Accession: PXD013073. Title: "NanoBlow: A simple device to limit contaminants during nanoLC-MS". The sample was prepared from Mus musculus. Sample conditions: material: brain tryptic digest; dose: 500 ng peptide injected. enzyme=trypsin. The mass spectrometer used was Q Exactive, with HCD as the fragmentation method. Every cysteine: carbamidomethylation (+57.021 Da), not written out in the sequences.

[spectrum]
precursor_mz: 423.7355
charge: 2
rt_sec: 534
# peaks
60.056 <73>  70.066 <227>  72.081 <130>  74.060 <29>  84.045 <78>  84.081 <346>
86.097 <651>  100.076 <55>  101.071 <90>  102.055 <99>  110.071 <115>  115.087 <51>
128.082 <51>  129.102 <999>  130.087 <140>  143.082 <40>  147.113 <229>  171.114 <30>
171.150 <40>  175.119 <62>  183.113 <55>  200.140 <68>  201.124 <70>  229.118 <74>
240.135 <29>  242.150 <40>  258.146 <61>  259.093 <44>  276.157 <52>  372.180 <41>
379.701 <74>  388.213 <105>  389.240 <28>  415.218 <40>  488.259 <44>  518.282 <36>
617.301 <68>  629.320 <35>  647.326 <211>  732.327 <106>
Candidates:
* AKEELEK (confidence 99%)
Precursor error: +8.3 ppm | Share of listed intensity explained: 70% | Backbone bonds with an ion: 6 of 6 | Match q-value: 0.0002 | Protein match: MICOS complex subunit Mic60 (Immt, Q8CAQ8) | Species: Mus musculus | Order taken from the database: none
Fragment matches: 84.045 [imm. E-H2O], 84.081 [imm. K-NH3], 86.097 [imm. L/I], 102.055 [imm. E], 129.102 [y1-H2O], 130.087 [y1-NH3], 147.113 [y1], 183.113 [b2-NH3], 200.140 [b2], 258.146 [y2-H2O], 276.157 [y2], 372.180 [int(EEL)], 379.701 [y6-NH3 2+], 388.213 [y6 2+], 389.240 [y3], 415.218 [precursor-NH3 2+], 518.282 [y4], 629.320 [y5-H2O], 647.326 [y5]